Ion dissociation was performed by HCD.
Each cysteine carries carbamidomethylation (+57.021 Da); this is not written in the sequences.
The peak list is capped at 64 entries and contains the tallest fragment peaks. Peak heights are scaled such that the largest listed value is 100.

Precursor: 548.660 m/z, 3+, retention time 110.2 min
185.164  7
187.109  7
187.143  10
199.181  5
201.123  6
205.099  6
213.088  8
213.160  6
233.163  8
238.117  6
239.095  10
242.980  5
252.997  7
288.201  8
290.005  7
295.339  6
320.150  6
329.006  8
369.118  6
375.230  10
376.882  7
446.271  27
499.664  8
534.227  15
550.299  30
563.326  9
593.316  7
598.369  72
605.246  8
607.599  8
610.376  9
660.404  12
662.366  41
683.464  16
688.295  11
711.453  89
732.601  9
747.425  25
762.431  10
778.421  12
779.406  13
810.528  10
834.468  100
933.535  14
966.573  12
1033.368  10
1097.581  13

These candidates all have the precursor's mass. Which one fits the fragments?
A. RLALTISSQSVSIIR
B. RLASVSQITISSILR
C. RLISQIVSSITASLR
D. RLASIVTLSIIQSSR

Pick C, RLISQIVSSITASLR.

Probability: 0.90
Explained peaks: 834.468 [y8]; 711.453 [b6]; 598.369 [b5]; 446.271 [y4]; 747.425 [y7]; 933.535 [y9]; 966.573 [b9-H2O]; 660.404 [y6]; 375.230 [y3]; 810.528 [b7]; 288.201 [y2]; 187.109 [int(VS)]; 185.164 [int(IV-CO)]; 213.160 [int(IV)]; 201.123 [int(IS)]